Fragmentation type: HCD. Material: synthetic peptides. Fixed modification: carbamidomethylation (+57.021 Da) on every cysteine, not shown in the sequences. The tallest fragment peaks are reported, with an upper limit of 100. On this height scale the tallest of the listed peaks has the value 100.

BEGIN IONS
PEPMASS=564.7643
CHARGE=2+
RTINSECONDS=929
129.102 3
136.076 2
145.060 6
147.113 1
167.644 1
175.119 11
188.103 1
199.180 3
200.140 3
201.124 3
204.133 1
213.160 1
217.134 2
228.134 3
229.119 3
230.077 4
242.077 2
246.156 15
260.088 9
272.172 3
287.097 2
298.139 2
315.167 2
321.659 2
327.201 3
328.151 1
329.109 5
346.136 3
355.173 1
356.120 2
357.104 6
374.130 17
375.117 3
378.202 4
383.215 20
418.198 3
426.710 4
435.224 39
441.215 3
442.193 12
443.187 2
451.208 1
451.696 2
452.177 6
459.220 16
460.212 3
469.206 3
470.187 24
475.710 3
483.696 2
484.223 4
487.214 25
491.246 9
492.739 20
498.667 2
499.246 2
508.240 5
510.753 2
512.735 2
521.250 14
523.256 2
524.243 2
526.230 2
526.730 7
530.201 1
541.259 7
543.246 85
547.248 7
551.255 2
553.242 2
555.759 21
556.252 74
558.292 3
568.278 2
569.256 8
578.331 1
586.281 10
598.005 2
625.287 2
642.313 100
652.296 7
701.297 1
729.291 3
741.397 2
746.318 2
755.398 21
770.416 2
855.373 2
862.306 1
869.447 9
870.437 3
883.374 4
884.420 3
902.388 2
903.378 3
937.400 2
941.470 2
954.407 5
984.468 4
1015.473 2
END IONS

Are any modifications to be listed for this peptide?
No, nothing to report.

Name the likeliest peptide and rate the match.
SGDNLVCHAR
Probability: 99%

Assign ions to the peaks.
[(175.119, "y1"), (246.156, "y2"), (383.215, "y3"), (543.246, "y4"), (642.313, "y5"), (321.659, "y5 2+"), (755.398, "y6"), (378.202, "y6 2+"), (869.447, "y7"), (435.224, "y7 2+"), (984.468, "y8"), (492.739, "y8 2+"), (521.250, "y9 2+"), (145.060, "b2"), (260.088, "b3"), (374.130, "b4"), (487.214, "b5"), (586.281, "b6"), (746.318, "b7"), (883.374, "b8"), (442.193, "b8 2+"), (954.407, "b9"), (625.287, "y5-NH3"), (426.710, "y7-NH3 2+"), (484.223, "y8-NH3 2+"), (512.735, "y9-NH3 2+"), (242.077, "b3-H2O"), (356.120, "b4-H2O"), (357.104, "b4-NH3"), (469.206, "b5-H2O"), (470.187, "b5-NH3"), (568.278, "b6-H2O"), (569.256, "b6-NH3"), (729.291, "b7-NH3"), (346.136, "a4"), (459.220, "a5"), (558.292, "a6"), (855.373, "a8"), (555.759, "p-H2O 2+"), (556.252, "p-NH3 2+"), (200.140, "int. NL-CO"), (213.160, "int. LV"), (228.134, "int. NL"), (230.077, "int. DN"), (287.097, "int. GDN"), (327.201, "int. NLV")]

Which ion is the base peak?
m/z 642.313 is due to y5, that is, the last 5 residues (VCHAR), charge 1+.

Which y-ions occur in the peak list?
y1, y2, y3, y4, y5, y6, y7, y8 and y9.

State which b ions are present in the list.
b2, b3, b4, b5, b6, b7, b8 and b9.

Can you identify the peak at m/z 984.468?
Ion y8 is the peak at m/z 984.468: the last 8 residues (DNLVCHAR), charge 1+.